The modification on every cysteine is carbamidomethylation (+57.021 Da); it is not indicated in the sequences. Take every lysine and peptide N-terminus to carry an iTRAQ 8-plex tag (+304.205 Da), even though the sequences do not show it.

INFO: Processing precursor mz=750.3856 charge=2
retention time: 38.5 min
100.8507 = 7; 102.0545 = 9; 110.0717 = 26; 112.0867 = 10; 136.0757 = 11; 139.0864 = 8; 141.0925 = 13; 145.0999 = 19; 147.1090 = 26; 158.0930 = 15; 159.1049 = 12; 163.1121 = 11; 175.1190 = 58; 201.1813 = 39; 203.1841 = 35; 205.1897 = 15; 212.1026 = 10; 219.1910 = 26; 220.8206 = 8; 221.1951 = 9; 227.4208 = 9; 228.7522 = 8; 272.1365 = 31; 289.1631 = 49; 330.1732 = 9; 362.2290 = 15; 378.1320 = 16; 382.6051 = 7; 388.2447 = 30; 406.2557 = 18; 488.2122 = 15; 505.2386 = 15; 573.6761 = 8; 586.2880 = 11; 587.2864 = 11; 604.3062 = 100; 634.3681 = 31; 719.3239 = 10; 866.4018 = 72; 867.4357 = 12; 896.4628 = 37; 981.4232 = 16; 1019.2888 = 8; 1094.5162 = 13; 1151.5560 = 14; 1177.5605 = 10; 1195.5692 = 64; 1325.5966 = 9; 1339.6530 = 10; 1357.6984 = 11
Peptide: TLDFDVSENR (0.99)
Mods: only the fixed ones
Chemical formula: C57[13C]7H102N17[15N]O23
Precursor error: -0.3 ppm
Matched intensity: 52%
Backbone bonds with an ion: 8 of 9
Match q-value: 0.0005
Precursor neutral mass: 1498.757 Da
Annotation:
| m/z | ion |
|---|---|
| 102.0545 | imm. E |
| 112.0867 | imm. R-NH3 |
| 158.0930 | y1-NH3 |
| 175.1190 | y1 |
| 272.1365 | y2-NH3 |
| 289.1631 | y2 |
| 378.1320 | int(DFD) |
| 406.2557 | b1 |
| 488.2122 | y4-NH3 |
| 505.2386 | y4 |
| 586.2880 | y5-H2O |
| 587.2864 | y5-NH3 |
| 604.3062 | y5 |
| 634.3681 | b3 |
| 719.3239 | y6 |
| 866.4018 | y7 |
| 896.4628 | b5 |
| 981.4232 | y8 |
| 1094.5162 | y9 |

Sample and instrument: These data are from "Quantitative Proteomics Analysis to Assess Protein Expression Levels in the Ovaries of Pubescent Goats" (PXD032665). The sample was prepared from Capra hircus. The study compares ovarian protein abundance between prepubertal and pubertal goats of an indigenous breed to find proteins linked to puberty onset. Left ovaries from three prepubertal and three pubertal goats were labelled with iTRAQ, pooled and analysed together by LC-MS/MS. The sample: strain: Anhui white goat; material: ovary; itraq mix: prepubertal and pubertal ovaries. Protease: trypsin. The spectra were recorded on Q Exactive HF.